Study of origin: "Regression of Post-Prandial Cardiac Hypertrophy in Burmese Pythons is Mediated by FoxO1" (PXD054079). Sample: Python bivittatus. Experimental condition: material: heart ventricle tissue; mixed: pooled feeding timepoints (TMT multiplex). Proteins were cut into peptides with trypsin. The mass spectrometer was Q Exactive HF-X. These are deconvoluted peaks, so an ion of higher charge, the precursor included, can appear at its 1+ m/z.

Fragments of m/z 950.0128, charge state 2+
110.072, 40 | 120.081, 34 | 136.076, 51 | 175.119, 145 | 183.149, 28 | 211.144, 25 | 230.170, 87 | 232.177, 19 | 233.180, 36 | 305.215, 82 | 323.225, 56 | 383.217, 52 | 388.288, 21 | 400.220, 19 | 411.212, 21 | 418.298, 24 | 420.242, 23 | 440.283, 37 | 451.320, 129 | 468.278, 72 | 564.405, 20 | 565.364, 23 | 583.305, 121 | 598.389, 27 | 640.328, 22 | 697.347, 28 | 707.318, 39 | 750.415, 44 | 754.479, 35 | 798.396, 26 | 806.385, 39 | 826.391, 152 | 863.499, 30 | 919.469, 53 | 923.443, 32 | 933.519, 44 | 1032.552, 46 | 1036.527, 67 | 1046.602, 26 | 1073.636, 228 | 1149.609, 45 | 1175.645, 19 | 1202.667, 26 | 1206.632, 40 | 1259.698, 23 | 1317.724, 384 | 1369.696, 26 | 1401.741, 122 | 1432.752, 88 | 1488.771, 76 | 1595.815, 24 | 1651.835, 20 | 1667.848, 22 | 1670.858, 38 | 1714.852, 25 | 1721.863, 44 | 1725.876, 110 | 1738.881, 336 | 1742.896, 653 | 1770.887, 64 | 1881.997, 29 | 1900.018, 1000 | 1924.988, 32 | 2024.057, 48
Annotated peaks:
- y(1)+, 175.119
- y(6)+, 750.415
- y(7)+, 863.499
- y(9)+, 1073.636
- y(11)+, 1259.698
- b(1)+, 468.278
- b(2)+, 583.305
- b(3)+, 640.328
- b(4)+, 697.347
- b(5)+, 826.391
- b(6)+, 923.443
- b(7)+, 1036.527
- b(8)+, 1149.609
- b(9)+, 1206.632
- b(10)+, 1369.696
- y(3)-NH3+, 400.220
- a(1)+, 440.283
- a(5)+, 798.396
- imm(Y), 136.076
- cleaved tag, 305.215
Top candidate: [TMTpro]-YDGGQ[Deamidated]PILGYILER (99%)
Monoisotopic mass: 1898.0110 Da
Mass error: +0.0 ppm
Intensity explained: 24%
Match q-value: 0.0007
Source protein: Myosin-binding protein C, cardiac-type (LOC103059827, A0A9F2QZM3)
Residues: 109-122
Species: Python bivittatus